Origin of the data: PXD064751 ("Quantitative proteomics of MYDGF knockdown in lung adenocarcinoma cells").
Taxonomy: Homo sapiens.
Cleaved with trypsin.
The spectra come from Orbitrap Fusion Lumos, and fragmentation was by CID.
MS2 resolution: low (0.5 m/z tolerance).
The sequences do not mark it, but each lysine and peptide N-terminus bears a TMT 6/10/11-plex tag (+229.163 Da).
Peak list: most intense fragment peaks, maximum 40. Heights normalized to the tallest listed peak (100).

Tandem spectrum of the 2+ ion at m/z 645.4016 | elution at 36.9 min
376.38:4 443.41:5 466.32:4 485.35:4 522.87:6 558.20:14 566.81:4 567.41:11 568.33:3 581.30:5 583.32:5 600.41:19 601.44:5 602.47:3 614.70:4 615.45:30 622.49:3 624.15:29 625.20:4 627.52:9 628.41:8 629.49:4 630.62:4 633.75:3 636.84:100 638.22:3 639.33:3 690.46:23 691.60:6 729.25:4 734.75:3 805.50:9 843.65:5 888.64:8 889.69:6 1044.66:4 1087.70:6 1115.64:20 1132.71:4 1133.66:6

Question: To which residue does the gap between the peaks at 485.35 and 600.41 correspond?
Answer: Gap 115.06: aspartate (D), residue mass 115.03.

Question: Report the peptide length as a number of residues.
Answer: 9 residues.

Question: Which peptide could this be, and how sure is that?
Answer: VRDLFALAR
Estimated confidence: near certain
Other possibilities: none

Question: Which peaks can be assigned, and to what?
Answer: 636.84 is p-H2O++ | 690.46 is y6 | 1115.64 is b8 | 600.41 is b3 | 805.50 is y7 | 691.60 is y6 iso1 | 1087.70 is a8 | 843.65 is b5-NH3 | 583.32 is b3-NH3 | 601.44 is b3 iso1 | 485.35 is b2 | 1044.66 is b7

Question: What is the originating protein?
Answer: Mitochondrial inner membrane m-AAA protease component AFG3L2 (AFG3L2, Q9Y4W6), residues 389 to 397.

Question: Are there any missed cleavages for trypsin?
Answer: Missed cleavage count: 1; located after R2.